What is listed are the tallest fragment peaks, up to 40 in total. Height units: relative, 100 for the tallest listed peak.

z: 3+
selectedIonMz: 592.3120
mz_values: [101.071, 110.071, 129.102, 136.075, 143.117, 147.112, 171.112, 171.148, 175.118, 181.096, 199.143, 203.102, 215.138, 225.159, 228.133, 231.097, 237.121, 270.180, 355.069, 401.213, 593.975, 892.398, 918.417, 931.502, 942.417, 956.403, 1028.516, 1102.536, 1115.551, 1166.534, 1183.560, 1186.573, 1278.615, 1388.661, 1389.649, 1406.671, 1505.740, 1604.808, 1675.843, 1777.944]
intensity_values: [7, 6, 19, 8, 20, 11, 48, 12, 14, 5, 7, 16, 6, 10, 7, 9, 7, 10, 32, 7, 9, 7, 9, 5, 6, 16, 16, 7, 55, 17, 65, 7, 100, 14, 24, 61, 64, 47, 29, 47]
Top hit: VAVVQYSGTGQQRPER
Confidence: firm, 99%
Mods: none
Chemical formula: C75H123N25O25
Calculated monoisotopic mass: 1773.9122 Da
Mass error: +1.1 ppm
Share of listed intensity explained: 64%
Backbone bonds with an ion: 9 of 15
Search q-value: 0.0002
Organism: Homo sapiens
Observed mass: 1773.914 Da
Order not shown by the fragments: G8-R13, P14-E15
Peak identities: 101.07 imm(Q) | 136.08 imm(Y) | 143.12 a2+ | 171.11 b2+ | 171.15 internal VV-CO | 175.12 y1+ | 199.14 internal VV | 228.13 internal VQ | 270.18 b3+ | 401.21 y3+ | 1028.52 y9+ | 1115.55 y10+ | 1278.62 y11+ | 1388.66 y12-H2O+ | 1389.65 y12-NH3+ | 1406.67 y12+ | 1505.74 y13+ | 1604.81 y14+ | 1675.84 y15+

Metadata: The sample is from Homo sapiens. Digestion protease: trypsin. Instrument | Q Exactive. Processing: isotope clusters collapsed and converted to charge 1; other peaks left as measured.